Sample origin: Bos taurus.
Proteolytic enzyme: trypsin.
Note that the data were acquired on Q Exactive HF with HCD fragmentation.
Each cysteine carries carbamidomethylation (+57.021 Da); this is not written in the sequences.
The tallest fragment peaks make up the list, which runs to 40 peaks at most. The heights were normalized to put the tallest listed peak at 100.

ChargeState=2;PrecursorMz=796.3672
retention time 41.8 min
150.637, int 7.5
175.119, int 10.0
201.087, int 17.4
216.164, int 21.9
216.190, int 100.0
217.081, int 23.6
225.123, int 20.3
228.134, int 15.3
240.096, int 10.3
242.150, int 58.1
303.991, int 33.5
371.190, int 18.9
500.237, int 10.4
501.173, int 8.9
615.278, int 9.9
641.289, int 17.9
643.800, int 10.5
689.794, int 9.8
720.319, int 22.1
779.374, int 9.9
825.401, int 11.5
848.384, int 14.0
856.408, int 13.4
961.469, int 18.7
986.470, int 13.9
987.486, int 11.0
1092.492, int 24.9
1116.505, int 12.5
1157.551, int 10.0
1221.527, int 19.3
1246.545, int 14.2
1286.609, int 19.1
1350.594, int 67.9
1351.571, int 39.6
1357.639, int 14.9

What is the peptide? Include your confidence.
LQEEMLQREEAES
Estimated confidence: very strong, 99%

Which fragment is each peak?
[(720.319, "y6"), (848.384, "y7"), (961.469, "y8"), (1092.492, "y9"), (1221.527, "y10"), (1350.594, "y11"), (242.150, "b2"), (371.190, "b3"), (500.237, "b4"), (1157.551, "b9"), (1286.609, "b10"), (643.800, "b10^2"), (1357.639, "b11"), (217.081, "y2-H2O"), (225.123, "b2-NH3"), (201.087, "int(EA)")]

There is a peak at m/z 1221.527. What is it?
The annotation at m/z 1221.527 is y10, which stands for the last 10 residues (EMLQREEAES), charge 1+.

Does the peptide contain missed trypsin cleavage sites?
n = 1; after R8.